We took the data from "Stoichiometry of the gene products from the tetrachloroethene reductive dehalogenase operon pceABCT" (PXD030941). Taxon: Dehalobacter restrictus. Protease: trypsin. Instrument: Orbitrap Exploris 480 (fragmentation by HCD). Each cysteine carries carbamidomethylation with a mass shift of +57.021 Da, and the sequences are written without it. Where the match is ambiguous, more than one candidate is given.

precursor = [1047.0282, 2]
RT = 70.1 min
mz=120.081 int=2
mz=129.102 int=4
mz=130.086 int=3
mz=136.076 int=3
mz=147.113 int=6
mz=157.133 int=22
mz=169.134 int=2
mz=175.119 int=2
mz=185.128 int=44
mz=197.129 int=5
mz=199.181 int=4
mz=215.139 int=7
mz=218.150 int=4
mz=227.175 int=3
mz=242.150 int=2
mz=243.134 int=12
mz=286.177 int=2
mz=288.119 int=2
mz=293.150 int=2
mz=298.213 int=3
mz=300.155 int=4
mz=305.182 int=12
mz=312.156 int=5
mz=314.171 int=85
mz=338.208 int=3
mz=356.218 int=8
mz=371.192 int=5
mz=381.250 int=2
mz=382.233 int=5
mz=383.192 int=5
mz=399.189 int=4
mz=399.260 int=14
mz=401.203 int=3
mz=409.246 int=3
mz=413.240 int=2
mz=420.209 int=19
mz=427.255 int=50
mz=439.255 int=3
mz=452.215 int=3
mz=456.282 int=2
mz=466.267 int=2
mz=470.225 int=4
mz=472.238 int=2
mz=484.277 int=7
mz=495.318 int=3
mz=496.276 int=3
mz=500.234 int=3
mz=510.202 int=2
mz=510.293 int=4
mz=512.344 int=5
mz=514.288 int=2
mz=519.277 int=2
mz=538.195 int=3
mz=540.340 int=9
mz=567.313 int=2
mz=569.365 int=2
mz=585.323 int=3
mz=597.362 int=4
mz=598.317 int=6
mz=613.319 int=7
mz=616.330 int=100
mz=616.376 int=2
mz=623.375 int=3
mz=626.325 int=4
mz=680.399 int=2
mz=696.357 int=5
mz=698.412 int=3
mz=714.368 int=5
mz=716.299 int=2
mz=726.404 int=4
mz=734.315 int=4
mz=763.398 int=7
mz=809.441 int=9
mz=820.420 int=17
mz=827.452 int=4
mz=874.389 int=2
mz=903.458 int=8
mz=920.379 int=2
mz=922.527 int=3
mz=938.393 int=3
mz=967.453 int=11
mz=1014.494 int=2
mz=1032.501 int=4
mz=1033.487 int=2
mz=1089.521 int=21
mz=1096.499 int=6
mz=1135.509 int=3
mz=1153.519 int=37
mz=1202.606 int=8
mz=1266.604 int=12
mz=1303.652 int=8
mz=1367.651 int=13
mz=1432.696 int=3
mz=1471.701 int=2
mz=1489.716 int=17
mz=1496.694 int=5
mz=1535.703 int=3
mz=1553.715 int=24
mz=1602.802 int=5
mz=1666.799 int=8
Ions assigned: 616.33 = y6, 314.17 = b3, 427.26 = b4, 185.13 = b2, 1153.52 = y11, 1553.72 = y15, 157.13 = a2, 1089.52 = y11-64, 420.21 = y4, 1489.72 = y15-64, 820.42 = y8, 399.26 = a4, 1367.65 = y13, 1266.60 = y12, 305.18 = y3, 243.13 = internal-LE, 967.45 = y9, 540.34 = b5, 809.44 = b8-18, 1303.65 = y13-64, 356.22 = internal-LEI, 1666.80 = y16, 1202.61 = y12-64, 903.46 = y9-64, 763.40 = y7, 215.14 = internal-TL, 1096.50 = y10, 147.11 = y1, 598.32 = y6-18, 312.16 = internal-PVD, 1496.69 = y14, 197.13 = internal-PV, 1602.80 = y16-64, 512.34 = a5, 827.45 = b8, 597.36 = b6, 218.15 = y2, 726.40 = b7, 129.10 = y1-18, 1032.50 = y10-64, 470.23 = internal-PVDSA, 399.19 = internal-PVDS, 300.16 = internal-IGE, 199.18 = internal-II-28, 1535.70 = y15-18, 130.09 = y1-17, 401.20 = internal-IGET, 1135.51 = y11-18, 1432.70 = y14-64, 227.18 = internal-II, 698.41 = a7, 409.25 = b4-18, 338.21 = internal-LEI-18, 922.53 = b9-18, 286.18 = a3, 288.12 = internal-GET, 519.28 = y5, 169.13 = internal-PV-28, 413.24 = internal-EIIG, 120.08 = imm F, 569.37 = a6
Proposed peptide: ALEIIGETLGEM[+15.9949]GFPVDSAK - secure
Mods: oxidation on M12
Elemental formula: C92H149N21O32S
Monoisotopic mass: 2092.0398 Da
Error: +1.0 ppm
Taxon: Dehalobacter restrictus
Measured neutral mass: 2092.042 Da
Stretches of unproven order: A1-L2